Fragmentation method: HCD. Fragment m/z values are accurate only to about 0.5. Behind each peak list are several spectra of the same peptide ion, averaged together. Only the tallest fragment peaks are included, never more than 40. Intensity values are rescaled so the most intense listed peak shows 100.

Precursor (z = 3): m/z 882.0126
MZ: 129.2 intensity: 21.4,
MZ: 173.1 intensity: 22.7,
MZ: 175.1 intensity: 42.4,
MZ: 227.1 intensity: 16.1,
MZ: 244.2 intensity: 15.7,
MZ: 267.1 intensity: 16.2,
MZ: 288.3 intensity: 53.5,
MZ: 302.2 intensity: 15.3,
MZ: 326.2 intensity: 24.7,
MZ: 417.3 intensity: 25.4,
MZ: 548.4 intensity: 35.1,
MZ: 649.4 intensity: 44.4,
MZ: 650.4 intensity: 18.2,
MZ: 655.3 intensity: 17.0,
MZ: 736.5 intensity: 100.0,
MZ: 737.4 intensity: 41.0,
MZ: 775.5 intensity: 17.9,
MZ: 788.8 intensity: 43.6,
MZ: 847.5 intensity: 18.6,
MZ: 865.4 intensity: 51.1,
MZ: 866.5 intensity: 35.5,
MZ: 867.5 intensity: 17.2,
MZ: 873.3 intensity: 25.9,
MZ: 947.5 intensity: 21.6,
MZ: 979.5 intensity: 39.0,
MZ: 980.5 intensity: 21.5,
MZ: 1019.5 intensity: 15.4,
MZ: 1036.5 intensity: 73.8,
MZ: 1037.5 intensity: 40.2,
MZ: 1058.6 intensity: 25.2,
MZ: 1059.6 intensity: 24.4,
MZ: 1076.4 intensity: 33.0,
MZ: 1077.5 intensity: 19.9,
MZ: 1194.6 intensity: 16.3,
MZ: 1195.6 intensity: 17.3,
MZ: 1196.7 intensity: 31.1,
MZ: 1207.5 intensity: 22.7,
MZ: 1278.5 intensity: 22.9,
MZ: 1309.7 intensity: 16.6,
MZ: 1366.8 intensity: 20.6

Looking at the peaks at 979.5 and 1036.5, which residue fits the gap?
A gap of 57.0 fits glycine (G), residue mass 57.0.

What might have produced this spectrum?
DGEDDFMHEMAGDGTGNESTMEIR (very high)

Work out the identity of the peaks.
mz,ion
173.1,b2
175.1,y1
288.3,y2
302.2,b3
417.3,y3
548.4,y4
649.4,y5
650.4,y5 13C
655.3,y12++
736.5,y6
737.4,y6 13C
847.5,y7-H2O
865.4,y7
866.5,y7 13C
947.5,b8
979.5,y8
980.5,y8 13C
1019.5,y9-NH3
1036.5,y9
1037.5,y9 13C
1076.4,b9
1077.5,b9 13C
1194.6,y11
1207.5,b10
1278.5,b11
1309.7,y12
1366.8,y13

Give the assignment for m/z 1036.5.
m/z 1036.5: y9, the last 9 residues (GNESTMEIR), charge 1+.